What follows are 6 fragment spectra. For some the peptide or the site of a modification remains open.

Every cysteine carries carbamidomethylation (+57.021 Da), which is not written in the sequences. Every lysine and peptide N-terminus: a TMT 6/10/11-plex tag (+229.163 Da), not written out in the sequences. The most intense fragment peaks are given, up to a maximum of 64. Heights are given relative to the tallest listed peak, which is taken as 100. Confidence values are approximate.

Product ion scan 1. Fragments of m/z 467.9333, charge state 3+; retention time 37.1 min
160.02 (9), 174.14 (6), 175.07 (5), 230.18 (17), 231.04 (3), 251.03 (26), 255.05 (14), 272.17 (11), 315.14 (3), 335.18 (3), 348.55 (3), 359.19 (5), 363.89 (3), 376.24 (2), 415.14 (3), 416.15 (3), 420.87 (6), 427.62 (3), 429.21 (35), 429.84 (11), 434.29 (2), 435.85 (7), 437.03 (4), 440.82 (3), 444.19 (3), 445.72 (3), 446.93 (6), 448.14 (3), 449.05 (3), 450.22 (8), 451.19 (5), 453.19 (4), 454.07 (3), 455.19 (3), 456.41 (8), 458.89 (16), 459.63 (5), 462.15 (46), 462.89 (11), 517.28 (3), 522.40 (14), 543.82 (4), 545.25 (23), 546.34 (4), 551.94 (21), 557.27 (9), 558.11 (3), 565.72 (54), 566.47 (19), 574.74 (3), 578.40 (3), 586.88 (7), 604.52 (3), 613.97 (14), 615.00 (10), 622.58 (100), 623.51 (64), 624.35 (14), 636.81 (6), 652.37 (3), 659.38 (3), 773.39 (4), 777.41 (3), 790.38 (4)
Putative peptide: EGENNKPR
Chance of being right: 90%
Precursor error: +0.2 ppm; Intensity explained: 32%
Marked peaks:
160.02 9 n/a
174.14 6 n/a
175.07 5 n/a
230.18 17 n/a
231.04 3 n/a
251.03 26 n/a
255.05 14 y2-NH3
272.17 11 y2
315.14 3 n/a
335.18 3 n/a
348.55 3 n/a
359.19 5 b1
363.89 3 n/a
376.24 2 n/a
415.14 3 n/a
416.15 3 b2
420.87 6 n/a
427.62 3 n/a
429.21 35 y5 2+
429.84 11 n/a
434.29 2 n/a
435.85 7 n/a
437.03 4 n/a
440.82 3 n/a
444.19 3 n/a
445.72 3 n/a
446.93 6 n/a
448.14 3 n/a
449.05 3 n/a
450.22 8 n/a
451.19 5 n/a
453.19 4 n/a
454.07 3 n/a
455.19 3 n/a
456.41 8 n/a
458.89 16 n/a
459.63 5 n/a
462.15 46 parent-H2O 3+
462.89 11 n/a
517.28 3 a3
522.40 14 y7 2+
543.82 4 n/a
545.25 23 b3
546.34 4 b3 isotope
551.94 21 n/a
557.27 9 b6-NH3 2+ or b6-H2O 2+
558.11 3 n/a
565.72 54 b6 2+
566.47 19 n/a
574.74 3 n/a
578.40 3 n/a
586.88 7 n/a
604.52 3 n/a
613.97 14 n/a
615.00 10 n/a
622.58 100 n/a
623.51 64 n/a
624.35 14 n/a
636.81 6 n/a
652.37 3 n/a
659.38 3 b4
773.39 4 b5
777.41 3 n/a
790.38 4 n/a

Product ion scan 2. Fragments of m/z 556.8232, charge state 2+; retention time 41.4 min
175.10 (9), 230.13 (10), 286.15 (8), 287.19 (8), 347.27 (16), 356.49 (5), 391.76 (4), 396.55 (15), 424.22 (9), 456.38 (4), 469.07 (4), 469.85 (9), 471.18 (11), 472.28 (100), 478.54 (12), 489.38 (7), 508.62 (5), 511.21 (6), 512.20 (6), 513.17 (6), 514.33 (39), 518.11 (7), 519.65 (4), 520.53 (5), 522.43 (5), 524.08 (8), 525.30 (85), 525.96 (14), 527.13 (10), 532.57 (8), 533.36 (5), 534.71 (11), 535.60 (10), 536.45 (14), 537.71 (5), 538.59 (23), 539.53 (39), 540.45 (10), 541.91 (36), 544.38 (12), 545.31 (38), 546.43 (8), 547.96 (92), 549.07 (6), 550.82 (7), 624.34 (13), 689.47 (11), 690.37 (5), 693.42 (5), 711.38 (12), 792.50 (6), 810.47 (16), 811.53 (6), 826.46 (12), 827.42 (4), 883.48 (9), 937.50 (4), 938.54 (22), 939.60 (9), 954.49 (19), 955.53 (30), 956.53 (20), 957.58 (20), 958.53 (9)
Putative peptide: GHSLSVQR
Chance of being right: 85%
Precursor error: +1.6 ppm; Intensity explained: 37%
Marked peaks:
175.10 9 y1
230.13 10 n/a
286.15 8 y2-NH3
287.19 8 b1
347.27 16 n/a
356.49 5 n/a
391.76 4 n/a
396.55 15 n/a
424.22 9 b2
456.38 4 n/a
469.07 4 n/a
469.85 9 b7 2+
471.18 11 n/a
472.28 100 y4-NH3
478.54 12 n/a
489.38 7 y4
508.62 5 n/a
511.21 6 b3
512.20 6 n/a
513.17 6 n/a
514.33 39 n/a
518.11 7 n/a
519.65 4 n/a
520.53 5 n/a
522.43 5 n/a
524.08 8 n/a
525.30 85 n/a
525.96 14 n/a
527.13 10 n/a
532.57 8 n/a
533.36 5 n/a
534.71 11 n/a
535.60 10 n/a
536.45 14 n/a
537.71 5 n/a
538.59 23 n/a
539.53 39 n/a
540.45 10 n/a
541.91 36 n/a
544.38 12 n/a
545.31 38 n/a
546.43 8 n/a
547.96 92 parent-H2O 2+
549.07 6 n/a
550.82 7 n/a
624.34 13 b4
689.47 11 y6
690.37 5 y6 isotope
693.42 5 b5-H2O
711.38 12 b5
792.50 6 b6-H2O
810.47 16 b6
811.53 6 b6 isotope
826.46 12 y7
827.42 4 y7 isotope
883.48 9 n/a
937.50 4 n/a
938.54 22 b7
939.60 9 b7 isotope
954.49 19 n/a
955.53 30 n/a
956.53 20 n/a
957.58 20 n/a
958.53 9 n/a

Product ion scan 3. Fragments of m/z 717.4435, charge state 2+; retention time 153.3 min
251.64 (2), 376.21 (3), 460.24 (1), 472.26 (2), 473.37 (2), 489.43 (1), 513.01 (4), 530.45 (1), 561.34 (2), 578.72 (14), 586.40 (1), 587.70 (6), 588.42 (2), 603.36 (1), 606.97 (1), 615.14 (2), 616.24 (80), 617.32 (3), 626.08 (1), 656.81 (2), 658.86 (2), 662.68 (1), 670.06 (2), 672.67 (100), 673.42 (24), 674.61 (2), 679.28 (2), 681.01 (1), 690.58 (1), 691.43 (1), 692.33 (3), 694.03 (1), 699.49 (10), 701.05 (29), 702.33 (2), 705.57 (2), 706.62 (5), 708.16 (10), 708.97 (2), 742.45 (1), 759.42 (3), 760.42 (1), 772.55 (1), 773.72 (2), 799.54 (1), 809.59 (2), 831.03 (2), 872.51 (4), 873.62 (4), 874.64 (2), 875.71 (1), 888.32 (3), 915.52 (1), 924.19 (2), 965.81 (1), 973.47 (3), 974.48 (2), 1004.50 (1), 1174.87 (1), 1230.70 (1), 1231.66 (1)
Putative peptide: unidentified

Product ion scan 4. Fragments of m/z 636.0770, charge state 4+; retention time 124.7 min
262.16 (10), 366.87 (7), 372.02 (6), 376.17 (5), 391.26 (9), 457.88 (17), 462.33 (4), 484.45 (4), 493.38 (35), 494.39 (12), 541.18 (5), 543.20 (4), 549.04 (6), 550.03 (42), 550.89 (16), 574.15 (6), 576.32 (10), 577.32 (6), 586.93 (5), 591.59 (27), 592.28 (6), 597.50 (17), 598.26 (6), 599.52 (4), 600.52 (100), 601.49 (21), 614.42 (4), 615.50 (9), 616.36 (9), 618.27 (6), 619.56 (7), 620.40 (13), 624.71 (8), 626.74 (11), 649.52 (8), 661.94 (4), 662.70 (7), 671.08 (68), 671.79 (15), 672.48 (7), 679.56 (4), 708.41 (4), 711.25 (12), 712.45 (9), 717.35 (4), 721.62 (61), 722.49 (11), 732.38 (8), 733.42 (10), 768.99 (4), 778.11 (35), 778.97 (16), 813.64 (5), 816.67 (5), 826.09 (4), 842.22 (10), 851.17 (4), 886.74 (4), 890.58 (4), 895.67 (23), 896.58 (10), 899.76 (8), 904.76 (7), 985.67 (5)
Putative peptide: none found

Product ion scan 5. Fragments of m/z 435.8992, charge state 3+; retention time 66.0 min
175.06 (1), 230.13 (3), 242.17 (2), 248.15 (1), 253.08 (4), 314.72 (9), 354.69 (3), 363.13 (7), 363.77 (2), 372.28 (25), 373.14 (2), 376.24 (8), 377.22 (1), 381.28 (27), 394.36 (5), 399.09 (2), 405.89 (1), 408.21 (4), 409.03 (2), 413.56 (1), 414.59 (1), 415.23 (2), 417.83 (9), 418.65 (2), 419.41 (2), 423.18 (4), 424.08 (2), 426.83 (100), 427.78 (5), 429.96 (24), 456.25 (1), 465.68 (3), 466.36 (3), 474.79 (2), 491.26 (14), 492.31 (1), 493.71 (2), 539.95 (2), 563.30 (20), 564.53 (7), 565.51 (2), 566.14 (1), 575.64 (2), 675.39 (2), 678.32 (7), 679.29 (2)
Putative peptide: no confident match

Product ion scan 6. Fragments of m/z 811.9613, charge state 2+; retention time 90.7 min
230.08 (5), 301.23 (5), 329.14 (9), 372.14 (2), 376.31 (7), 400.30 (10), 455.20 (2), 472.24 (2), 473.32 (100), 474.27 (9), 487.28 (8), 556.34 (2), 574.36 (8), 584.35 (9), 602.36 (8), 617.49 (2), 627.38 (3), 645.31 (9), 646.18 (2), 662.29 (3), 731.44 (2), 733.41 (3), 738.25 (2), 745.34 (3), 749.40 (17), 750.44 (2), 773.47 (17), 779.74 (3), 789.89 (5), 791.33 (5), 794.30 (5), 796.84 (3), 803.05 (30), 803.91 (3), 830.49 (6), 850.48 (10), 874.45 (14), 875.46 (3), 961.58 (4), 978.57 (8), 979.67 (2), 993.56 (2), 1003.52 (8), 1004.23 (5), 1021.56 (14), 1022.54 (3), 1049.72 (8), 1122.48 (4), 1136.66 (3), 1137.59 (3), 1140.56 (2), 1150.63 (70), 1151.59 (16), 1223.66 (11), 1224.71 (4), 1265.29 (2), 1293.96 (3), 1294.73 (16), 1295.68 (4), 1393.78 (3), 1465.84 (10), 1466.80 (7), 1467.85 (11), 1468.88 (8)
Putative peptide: no reliable match

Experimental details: The sample analysed here came from Homo sapiens. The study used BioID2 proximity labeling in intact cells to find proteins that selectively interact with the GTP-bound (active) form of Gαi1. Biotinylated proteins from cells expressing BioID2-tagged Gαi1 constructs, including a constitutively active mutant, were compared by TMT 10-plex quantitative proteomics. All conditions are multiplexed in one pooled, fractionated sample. Proteolysis: trypsin. Tandem mass spectra were obtained on Orbitrap Fusion by means of CID fragmentation. Fragment m/z values are accurate only to about 0.5.